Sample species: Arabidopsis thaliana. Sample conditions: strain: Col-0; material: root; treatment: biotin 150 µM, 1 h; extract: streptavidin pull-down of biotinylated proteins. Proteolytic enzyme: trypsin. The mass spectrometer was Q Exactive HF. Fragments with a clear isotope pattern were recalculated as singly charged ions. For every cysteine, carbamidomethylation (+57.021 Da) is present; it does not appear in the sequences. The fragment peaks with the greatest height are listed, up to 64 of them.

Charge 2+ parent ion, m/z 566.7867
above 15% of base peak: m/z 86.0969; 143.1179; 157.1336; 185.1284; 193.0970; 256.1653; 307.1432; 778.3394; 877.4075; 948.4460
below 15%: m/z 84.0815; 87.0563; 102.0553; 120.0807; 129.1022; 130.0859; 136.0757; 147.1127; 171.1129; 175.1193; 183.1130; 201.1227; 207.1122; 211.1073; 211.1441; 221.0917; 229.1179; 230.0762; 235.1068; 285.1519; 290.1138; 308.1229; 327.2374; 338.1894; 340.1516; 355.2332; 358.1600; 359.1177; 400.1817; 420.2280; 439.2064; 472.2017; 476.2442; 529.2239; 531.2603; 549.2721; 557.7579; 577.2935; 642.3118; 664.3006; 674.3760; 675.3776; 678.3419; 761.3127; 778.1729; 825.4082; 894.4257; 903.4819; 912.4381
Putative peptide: AIAVNDEICK (confidence 99%)
Modified residues: only the fixed ones
Formula: C47H81N13O17S
Monoisotopic mass: 1131.5594 Da
Mass error: -0.5 ppm
Matched intensity: 76%
Bonds covered: 8 of 9
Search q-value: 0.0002
Measured neutral mass: 1131.559 Da
Peak identities: 84.0815 (Imm-K-17) | 86.0969 (Imm-L/I) | 87.0563 (Imm-N) | 102.0553 (Imm-E) | 129.1022 (y1-18) | 130.0859 (y1-17) | 143.1179 (int. AV-28) | 147.1127 (y1) | 157.1336 (a2) | 171.1129 (int. AV) | 185.1284 (b2) | 230.0762 (int. ND) | 256.1653 (b3) | 290.1138 (y2-17) | 307.1432 (y2) | 327.2374 (a4) | 340.1516 (int. DEI-18) | 355.2332 (b4) | 358.1600 (int. DEI) | 359.1177 (int. NDE) | 400.1817 (int. AVND) | 420.2280 (y3) | 439.2064 (y7^2) | 472.2017 (int. NDEI) | 531.2603 (y4-18) | 549.2721 (y4) | 664.3006 (y5) | 761.3127 (y6-17) | 778.3394 (y6) | 877.4075 (y7) | 948.4460 (y8)